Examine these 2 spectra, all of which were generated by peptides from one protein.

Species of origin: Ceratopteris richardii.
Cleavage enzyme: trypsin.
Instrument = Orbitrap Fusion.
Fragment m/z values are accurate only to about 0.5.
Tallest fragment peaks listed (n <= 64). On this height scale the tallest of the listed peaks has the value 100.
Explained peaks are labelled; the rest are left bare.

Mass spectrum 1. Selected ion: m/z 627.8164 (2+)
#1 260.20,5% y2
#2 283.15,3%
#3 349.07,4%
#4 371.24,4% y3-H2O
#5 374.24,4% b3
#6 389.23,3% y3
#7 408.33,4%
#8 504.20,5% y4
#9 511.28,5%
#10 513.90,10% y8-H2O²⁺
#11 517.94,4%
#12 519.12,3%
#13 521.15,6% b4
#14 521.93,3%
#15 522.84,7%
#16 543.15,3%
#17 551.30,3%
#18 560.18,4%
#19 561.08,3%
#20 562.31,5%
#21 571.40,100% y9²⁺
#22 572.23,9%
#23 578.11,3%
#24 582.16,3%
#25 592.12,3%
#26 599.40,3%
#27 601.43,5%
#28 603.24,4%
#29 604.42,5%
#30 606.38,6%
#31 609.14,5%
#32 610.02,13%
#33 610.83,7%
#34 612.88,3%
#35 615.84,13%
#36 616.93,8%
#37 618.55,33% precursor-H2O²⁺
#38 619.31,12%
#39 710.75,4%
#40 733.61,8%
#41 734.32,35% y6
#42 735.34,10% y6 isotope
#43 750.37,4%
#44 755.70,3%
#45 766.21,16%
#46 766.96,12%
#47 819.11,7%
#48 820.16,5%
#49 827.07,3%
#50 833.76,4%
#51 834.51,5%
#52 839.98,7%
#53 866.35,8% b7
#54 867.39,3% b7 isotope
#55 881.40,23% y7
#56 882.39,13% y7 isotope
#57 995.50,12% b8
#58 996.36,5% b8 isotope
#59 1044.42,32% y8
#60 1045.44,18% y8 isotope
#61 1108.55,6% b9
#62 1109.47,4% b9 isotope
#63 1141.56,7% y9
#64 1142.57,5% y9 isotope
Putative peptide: LPYFTEDEIK (prob. 0.99)

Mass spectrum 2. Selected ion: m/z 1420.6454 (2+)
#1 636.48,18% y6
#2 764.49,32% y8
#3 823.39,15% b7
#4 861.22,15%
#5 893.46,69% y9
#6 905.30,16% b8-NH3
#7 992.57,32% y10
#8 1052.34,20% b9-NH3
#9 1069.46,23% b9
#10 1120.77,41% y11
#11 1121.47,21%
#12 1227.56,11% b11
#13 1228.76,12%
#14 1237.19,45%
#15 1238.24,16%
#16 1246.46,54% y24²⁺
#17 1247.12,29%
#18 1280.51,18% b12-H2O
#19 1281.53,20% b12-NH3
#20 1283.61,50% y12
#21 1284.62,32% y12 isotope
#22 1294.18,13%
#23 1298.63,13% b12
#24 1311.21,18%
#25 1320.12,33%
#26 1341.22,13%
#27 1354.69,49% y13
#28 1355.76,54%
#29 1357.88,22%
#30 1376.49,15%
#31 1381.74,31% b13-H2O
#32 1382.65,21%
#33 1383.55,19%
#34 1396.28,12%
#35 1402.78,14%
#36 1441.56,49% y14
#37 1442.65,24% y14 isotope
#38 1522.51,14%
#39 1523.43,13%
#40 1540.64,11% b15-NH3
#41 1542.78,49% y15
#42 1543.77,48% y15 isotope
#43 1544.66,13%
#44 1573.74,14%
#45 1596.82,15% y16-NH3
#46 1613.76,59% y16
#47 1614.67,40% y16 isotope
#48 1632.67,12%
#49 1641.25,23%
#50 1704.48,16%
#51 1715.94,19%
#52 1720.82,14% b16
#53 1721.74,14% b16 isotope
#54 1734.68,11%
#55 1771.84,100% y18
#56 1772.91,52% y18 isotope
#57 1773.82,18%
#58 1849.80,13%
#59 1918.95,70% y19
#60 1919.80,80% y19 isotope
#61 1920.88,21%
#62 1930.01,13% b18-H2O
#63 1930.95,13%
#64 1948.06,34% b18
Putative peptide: SDFPDNFVFGTATSAYQVEGAAFEGGR (prob. 0.99)

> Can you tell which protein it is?
Beta-glucosidase (KP509_11G082200, A0A8T2TRM4).

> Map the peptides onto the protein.
SDFPDNFVFGTATSAYQVEGAAFEGGR (30-56), LPYFTEDEIK (312-321).

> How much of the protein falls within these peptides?
Residues covered: 37; residues in the protein: 501; coverage: 7%.